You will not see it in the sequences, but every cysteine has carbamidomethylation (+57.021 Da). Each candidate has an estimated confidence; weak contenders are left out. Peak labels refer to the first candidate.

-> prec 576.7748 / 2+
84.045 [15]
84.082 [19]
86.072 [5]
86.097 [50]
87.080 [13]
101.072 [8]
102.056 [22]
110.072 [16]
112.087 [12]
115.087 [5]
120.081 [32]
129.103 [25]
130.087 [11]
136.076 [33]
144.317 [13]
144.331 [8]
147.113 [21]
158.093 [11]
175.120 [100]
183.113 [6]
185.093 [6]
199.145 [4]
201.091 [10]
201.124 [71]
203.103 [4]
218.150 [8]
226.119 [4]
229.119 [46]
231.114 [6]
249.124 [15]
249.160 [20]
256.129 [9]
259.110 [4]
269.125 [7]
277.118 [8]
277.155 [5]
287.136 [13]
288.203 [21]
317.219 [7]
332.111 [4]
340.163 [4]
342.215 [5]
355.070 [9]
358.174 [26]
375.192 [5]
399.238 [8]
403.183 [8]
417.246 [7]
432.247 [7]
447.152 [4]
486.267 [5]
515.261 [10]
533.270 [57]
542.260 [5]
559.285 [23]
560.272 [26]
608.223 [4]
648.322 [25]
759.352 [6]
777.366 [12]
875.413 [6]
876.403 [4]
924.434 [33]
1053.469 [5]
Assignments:
mz,ion
84.05,imm E-18
84.08,imm K-17
102.06,imm E
120.08,imm F
129.10,y1-18
130.09,y1-17
147.11,y1
201.12,a2
218.15,y2
229.12,b2
317.22,y3
332.11,SED internal
358.17,b3-18
432.25,y4
648.32,y6
759.35,y7-18
777.37,y7
924.43,y8
1053.47,y9
Best hit: VEFESEDVAK
Probability: 0.99
Close rivals: n/a
Calculated monoisotopic mass: 1151.5346 Da
Share of listed intensity explained: 40%
Bond coverage: 8 of 9
Protein match: MKI67 FHA domain-interacting nucleolar phosphoprotein (NIFK, Q9BYG3)
Position in protein: 91-100
Species: Homo sapiens
Neutral mass: 1151.535 Da
Peptide ends: one end was not made by the enzyme
Residues whose order the peaks leave open: S5-E6

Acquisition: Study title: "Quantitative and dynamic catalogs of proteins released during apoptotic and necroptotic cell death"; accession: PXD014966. Species of origin: Homo sapiens. Experimental condition: time: 1 h; method: label-free. The proteins had been digested by trypsin. Peptides were fragmented with HCD.